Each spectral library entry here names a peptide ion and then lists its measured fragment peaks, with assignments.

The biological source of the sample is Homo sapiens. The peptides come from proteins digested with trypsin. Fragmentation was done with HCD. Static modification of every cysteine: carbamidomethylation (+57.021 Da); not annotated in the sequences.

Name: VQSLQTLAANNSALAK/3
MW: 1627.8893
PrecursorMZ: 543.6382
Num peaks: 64
115.087 102
117.103 151
129.103 210 y1-H2O
130.087 155 y1-NH3
147.113 283 y1
169.134 114
173.129 213
186.088 107 int. AN
187.145 214 int. TL-CO
197.129 125 int. TL-H2O
200.140 103 a2
201.124 165 y2-NH3
211.108 243 b2-NH3
212.103 263
215.139 113 int. TL
218.150 386 y2
228.135 593 b2
294.146 151
297.157 247 b3-H2O
311.172 256 int. QSL-H2O
315.166 209 b3
320.177 348
325.004 550
325.189 141
329.184 314 int. QSL
331.235 288 y3
362.722 142
369.148 121
376.720 138
380.193 106
394.210 128
402.273 225 y4
410.241 267 b4-H2O
412.220 291
424.147 132
428.252 196 b4
439.233 145
456.231 169
457.241 171 int. QSLQ
466.198 106
489.304 346 y5
493.278 307
511.292 281
523.255 148
537.232 205
554.258 111
556.312 175 b5
603.347 397 y6
608.265 117
621.337 170
622.326 139
625.291 140
639.347 718 b6-H2O
657.358 393 b6
696.330 113
700.364 230 y7-NH3
717.391 776 y7
734.321 107
771.403 234 y8-NH3
788.429 808 y8
842.438 205 y9-NH3
849.344 115
859.465 999 y9
962.440 116
Reliability: near certain